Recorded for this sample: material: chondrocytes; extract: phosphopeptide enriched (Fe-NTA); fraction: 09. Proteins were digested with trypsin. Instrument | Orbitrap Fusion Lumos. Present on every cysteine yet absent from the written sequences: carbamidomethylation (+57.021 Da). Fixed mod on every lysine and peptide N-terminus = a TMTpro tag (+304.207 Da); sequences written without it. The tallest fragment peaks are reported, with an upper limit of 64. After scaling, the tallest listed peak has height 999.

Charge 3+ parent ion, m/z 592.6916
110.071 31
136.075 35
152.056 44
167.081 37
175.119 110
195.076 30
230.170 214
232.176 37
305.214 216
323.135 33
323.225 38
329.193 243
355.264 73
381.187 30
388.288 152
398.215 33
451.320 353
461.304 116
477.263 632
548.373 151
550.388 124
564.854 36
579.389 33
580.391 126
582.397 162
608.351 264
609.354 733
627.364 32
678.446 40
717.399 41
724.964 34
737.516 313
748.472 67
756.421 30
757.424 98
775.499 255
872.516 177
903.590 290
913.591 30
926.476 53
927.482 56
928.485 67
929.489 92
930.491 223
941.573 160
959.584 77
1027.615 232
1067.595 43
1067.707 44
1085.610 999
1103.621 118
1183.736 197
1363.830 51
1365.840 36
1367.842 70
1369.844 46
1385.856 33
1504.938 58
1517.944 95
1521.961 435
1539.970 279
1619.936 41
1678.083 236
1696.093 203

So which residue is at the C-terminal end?
Lysine, K.

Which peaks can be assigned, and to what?
305.214 tag ion
451.320 y(1)
550.388 y(2)
564.854 b(5)-H3PO4^2
678.446 y(3)
737.516 b(1)
775.499 y(4)
903.590 b(3)-H3PO4
941.573 y(6)-H3PO4

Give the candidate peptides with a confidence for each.
KPS[+79.9663]PQVK (prob. 99%)